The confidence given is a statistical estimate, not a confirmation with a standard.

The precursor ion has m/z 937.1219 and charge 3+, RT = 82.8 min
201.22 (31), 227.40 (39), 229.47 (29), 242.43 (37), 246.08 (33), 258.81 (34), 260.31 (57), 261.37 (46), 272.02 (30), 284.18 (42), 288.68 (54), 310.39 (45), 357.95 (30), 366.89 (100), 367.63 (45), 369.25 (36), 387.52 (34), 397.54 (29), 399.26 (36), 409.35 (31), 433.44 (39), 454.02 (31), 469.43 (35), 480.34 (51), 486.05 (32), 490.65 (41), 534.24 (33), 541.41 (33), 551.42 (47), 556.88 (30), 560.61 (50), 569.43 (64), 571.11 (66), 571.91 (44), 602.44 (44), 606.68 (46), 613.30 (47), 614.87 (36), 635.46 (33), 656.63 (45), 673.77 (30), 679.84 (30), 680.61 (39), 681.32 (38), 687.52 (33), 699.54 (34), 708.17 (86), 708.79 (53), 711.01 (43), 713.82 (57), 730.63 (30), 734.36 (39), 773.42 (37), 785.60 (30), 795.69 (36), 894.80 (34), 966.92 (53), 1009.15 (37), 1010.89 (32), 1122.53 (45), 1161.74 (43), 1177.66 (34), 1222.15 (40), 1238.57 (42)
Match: MRGPELGPETSMEGDVLDTLEALGYK at M+1 [0.80]; or MR(+0.98)GPELGPETSMEGDVLDTLEALGYK [0.10]
Species: Mus musculus; Neutral mass: 2808.344 Da (M+1 peak)
Assigned peaks (best match): y2 310.39, y4 480.34, y5 551.42, y6 680.61, y7++ 397.54, y10 1122.53, b13++ 708.79, b15-H2O++ 785.60, a2 260.31

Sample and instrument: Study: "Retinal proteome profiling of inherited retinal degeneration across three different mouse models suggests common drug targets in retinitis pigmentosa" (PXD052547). Taxonomy: Mus musculus. Proteins were digested with trypsin. The measurements used Orbitrap Fusion Lumos as the mass spectrometer and HCD for fragmentation. Fragment masses are of low resolution, good to about 0.5 m/z.